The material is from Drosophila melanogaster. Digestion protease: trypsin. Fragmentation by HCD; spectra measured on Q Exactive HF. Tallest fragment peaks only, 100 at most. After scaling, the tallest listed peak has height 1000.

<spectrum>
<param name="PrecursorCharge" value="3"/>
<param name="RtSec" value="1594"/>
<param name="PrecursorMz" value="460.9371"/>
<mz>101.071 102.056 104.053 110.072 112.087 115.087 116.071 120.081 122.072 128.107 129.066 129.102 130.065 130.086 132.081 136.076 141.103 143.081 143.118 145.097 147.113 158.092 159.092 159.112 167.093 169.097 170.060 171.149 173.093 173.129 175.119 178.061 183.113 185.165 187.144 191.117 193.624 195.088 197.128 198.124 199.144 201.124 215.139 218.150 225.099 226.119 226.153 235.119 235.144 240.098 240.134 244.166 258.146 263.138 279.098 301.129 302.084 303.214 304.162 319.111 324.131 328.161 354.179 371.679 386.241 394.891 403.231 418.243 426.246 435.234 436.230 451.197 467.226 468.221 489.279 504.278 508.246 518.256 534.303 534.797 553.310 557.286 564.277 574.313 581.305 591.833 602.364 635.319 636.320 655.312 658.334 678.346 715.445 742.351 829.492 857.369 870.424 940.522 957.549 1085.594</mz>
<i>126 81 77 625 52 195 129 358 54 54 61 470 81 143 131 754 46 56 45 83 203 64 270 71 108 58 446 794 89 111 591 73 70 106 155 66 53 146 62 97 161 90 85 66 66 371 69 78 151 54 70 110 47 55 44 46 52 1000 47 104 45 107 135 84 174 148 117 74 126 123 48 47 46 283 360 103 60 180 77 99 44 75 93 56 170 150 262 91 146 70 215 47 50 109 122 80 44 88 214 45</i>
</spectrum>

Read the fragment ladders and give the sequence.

The precursor appears at m/z 460.9371 with charge 3+; its neutral mass is 1379.789 Da.

y ladder from the C-terminus, baseline water + proton = 19.018:
y1 175.119: +156.101 = R
y2 303.214: +128.095 = K
y3 418.243: +115.029 = D
y4 489.279: +71.036 = A
y5 602.364: +113.085 = L/I
y6 715.445: +113.081 = L/I
y7 829.492: +114.047 = N
y8 957.549: +128.057 = Q
Mass difference, last y ion to MH+: 423.25 = residues left unassigned

Result: <gap 423.25>QNLLADKR, incomplete where a mass is shown. Each L may be isoleucine.

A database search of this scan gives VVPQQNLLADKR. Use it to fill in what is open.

VVPQ accounts for the 423.25 gap (calc. 423.248).
Its calculated mass is 1379.788 Da, and the precursor gives 1379.789.

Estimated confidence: 0.99
Marked peaks: 101.071: Imm-Q, 112.087: Imm-R-17, 158.092: y1-17, 171.149: a2, 175.119: y1, 199.144: b2, 303.214: y2, 354.179: int. PQQ, 394.891: y10^3+, 418.243: y3, 468.221: int. PQQN, 489.279: y4, 534.303: b5-18, 534.797: y9-17^2+, 581.305: int. PQQNL, 591.833: y10^2+, 602.364: y5, 715.445: y6, 829.492: y7, 940.522: y8-17, 957.549: y8
Likely co-fragmented peptide: WGDYDSHDVER, 3+, precursor 460.20. Ions: 304.162: y2, 403.231: y3, 518.256: y4, 655.312: y5, 742.351: y6